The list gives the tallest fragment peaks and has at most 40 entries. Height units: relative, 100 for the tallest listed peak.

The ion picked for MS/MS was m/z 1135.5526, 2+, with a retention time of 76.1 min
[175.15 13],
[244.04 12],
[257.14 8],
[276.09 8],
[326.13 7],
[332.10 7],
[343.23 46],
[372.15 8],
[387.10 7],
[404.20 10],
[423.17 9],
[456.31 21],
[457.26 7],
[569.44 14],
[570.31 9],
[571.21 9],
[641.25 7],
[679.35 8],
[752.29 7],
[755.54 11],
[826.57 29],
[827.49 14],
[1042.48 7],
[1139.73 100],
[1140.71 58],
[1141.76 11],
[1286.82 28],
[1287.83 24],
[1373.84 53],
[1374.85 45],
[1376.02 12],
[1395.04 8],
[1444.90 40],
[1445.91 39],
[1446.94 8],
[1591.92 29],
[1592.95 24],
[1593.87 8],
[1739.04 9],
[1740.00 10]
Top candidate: GAQDC[+57.0215]FFASFPTDASVLLPAR
Probability correct: 99%
Competing matches: n/a
PTMs: carbamidomethylation on C5 | Mass error: +3.0 ppm | Matched intensity: 83% | Bond coverage: 15 of 20 | Protein's organism: Trypanosoma brucei | Measured neutral mass: 2269.091 Da
Peak assignments:
* 1139.73 = y11+
* 1140.71 = y11+ iso1
* 1373.84 = y13+
* 343.23 = y3+
* 1374.85 = y13+ iso1
* 1444.90 = y14+
* 1445.91 = y14+ iso1
* 1591.92 = y15+
* 826.57 = y8+
* 1286.82 = y12+
* 1592.95 = y15+ iso1
* 1287.83 = y12+ iso1
* 456.31 = y4+
* 827.49 = y8+ iso1
* 569.44 = y5+
* 175.15 = y1+
* 755.54 = y7+
* 1740.00 = y16+ iso1
* 1739.04 = y16+
* 679.35 = b6+
* 257.14 = b3+
* 372.15 = b4+
* 1042.48 = y10+
* 326.13 = y3-NH3+
* 457.26 = y4+ iso1

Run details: This one is from Trypanosoma brucei. The sample: strain: procyclic form 29-13; material: mitochondrial extract; extract: streptavidin pulldown of biotinylated proteins; genotype: RESC8-TurboID, RESC14 RNAi. Cleavage enzyme: trypsin. Note that the data were acquired on Orbitrap Fusion Lumos with HCD fragmentation. The fragment scans are low resolution (about ±0.5 m/z).